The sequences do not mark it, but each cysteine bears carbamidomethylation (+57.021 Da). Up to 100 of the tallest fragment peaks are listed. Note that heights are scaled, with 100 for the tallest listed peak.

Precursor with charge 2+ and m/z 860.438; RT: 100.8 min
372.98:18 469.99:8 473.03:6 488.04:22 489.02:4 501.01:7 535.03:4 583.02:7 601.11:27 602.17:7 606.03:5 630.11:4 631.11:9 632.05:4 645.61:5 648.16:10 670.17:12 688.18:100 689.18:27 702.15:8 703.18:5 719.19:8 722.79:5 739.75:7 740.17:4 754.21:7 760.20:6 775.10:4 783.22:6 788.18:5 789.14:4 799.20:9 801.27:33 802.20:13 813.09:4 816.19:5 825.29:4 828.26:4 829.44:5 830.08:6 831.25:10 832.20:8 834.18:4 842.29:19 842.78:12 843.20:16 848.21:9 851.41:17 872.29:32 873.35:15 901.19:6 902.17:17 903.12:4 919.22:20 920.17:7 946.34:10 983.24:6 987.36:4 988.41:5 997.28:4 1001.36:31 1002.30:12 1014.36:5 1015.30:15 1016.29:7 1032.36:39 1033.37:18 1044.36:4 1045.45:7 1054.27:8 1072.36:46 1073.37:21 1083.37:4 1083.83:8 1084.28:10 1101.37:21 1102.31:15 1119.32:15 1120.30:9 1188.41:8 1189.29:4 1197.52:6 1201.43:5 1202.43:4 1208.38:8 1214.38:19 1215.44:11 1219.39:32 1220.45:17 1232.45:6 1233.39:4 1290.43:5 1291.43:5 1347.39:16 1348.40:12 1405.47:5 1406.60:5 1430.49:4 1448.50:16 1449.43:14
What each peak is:
y3 +TPR 372.98
y4 +D 488.04
y5 +I 601.11
y6 +S 688.18
y7 +L 801.27
y8 +A 872.29
y9 +E 1001.36
y10 +A 1072.36
y11 +F 1219.39
y12 +W 1405.47
y13^2+ +N 760.20
b4 501.01
b5 +F 648.16
b6 +A 719.19
b7 +E 848.21
b8 +A 919.22
b9 +L 1032.36
b10 +S 1119.32
b11 +I 1232.45
b12 +D 1347.39
b13 +T 1448.50
y4-18 469.99
y6-18 670.17
y7-18 783.22
y9-18 983.24
y11-18 1201.43
b5-18 630.11
b5-17 631.11
b6-17 702.15
b7-17 831.25
b8-18 901.19
b8-17 902.17
b9-18 1014.36
b9-17 1015.30
b10-18 1101.37
b11-18 1214.38
b13-18 1430.49
a4 473.03
p-18^2+ 851.41
y4 iso1 489.02
y5 iso1 602.17
b5-17 iso1 632.05
y6 iso1 689.18
y7 iso1 802.20
y8 iso1 873.35
b8-17 iso1 903.12
b8 iso1 920.17
y9 iso1 1002.30
b9-17 iso1 1016.29
b9 iso1 1033.37
y10 iso1 1073.37
b10 iso1 1120.30
y11 iso1 1220.45
b11 iso1 1233.39
b12 iso1 1348.40
y12 iso1 1406.60
b13 iso1 1449.43
Peptide: ISNWFAEALSIDTPR
Estimated confidence: almost certain, 99%
Theoretical neutral mass: 1718.8628 Da
Explained intensity: 75%
Bond coverage: 12 of 14
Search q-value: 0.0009
Cleavage: one end was not made by the enzyme
Stretches of unproven order: I1-S2, P14-R15

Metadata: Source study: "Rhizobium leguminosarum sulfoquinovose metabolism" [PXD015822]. The sample analysed here came from Rhizobium cf. leguminosarum. Sample details: material: whole cell lysate; treatment: sulfoquinovose. Enzyme: trypsin. Fragmentation was carried out by CID, with LTQ Orbitrap Elite as the instrument. Low-resolution MS/MS; allow 0.5 m/z on fragment masses.